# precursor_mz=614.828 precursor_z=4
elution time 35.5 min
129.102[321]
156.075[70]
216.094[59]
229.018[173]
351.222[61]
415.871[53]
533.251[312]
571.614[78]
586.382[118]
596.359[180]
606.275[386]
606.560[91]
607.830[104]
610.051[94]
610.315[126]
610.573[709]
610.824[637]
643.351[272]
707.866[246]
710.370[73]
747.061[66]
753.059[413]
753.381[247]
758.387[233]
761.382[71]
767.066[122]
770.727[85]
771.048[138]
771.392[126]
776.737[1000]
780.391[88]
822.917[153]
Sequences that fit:
1. KAQRLSQETEALGRSQGRLEAQ	fairly confident
Formula: C100H174N36O36; Explained intensity: 58%; Source protein: Nucleobindin-1 (NUCB1, Q02818); Location: 364-385; Measured neutral mass: 2455.283 Da
Peak assignments: 607.830 -> y11^2+, 610.315 -> precursor-H2O^4+, 610.573 -> precursor-NH3^4+, 610.824 -> precursor-NH3^4+ 13C, 643.351 -> y12^2+, 707.866 -> y13^2+, 710.370 -> y19^3+, 747.061 -> b20^3+, 753.059 -> y20^3+, 758.387 -> y14^2+, 776.737 -> y21^3+, 822.917 -> y15^2+

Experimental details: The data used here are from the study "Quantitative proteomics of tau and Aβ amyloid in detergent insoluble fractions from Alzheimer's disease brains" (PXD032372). Material from Homo sapiens was analysed. Conditions of this sample: material: frontal cortex; clinical group: Alzheimer's disease. Digest: Lys-N. The measurements used Orbitrap Eclipse as the mass spectrometer and HCD for fragmentation.